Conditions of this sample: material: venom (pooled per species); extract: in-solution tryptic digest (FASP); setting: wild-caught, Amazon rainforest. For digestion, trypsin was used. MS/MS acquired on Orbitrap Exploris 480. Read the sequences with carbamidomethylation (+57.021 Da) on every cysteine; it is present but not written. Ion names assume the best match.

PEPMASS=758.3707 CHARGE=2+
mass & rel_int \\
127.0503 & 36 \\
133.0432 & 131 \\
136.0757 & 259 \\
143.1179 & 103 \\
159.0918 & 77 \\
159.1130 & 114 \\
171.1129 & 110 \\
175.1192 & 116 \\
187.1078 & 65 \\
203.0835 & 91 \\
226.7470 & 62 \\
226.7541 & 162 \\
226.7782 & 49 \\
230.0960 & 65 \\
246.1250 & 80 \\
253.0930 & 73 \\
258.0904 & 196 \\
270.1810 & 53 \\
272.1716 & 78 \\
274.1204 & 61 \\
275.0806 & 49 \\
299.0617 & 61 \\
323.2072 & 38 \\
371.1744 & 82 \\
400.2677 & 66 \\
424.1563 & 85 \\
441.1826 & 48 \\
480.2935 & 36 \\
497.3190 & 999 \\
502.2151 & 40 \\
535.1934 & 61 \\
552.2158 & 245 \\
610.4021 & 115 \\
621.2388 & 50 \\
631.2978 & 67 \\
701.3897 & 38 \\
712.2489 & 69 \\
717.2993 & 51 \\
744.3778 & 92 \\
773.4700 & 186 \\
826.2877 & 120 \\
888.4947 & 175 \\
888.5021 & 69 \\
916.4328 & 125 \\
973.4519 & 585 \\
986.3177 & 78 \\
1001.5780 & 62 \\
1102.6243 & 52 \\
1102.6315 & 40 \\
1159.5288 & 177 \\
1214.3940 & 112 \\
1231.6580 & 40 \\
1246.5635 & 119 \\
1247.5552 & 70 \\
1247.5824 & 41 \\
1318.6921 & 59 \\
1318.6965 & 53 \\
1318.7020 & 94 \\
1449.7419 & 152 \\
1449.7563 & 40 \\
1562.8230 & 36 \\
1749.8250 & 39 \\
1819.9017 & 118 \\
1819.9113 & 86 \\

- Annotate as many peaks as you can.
  175.1192 is y1 +R | 272.1716 is y2 +P | 631.2978 is y5 +CAQ | 744.3778 is y6 +I | 916.4328 is y8 +GD | 973.4519 is y9 +G | 1159.5288 is y10 +W | 1246.5635 is y11 +S | 171.1129 is b2 +GI | 270.1810 is b3 +V | 143.1179 is a2 | 133.0432 is imm C(cam) | 159.0918 is imm W

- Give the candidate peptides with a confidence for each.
  GIVSWGGDICAQPR - very high, 99%

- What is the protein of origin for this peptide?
  BATXSVSP6 (A0A1L8D674, Bothrops atrox), residues 216 to 229.

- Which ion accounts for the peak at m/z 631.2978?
  m/z 631.2978 is assigned as y5, that is, the last 5 residues (CAQPR), charge 1+.

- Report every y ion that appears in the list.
  y1, y2, y5, y6, y8, y9, y10 and y11.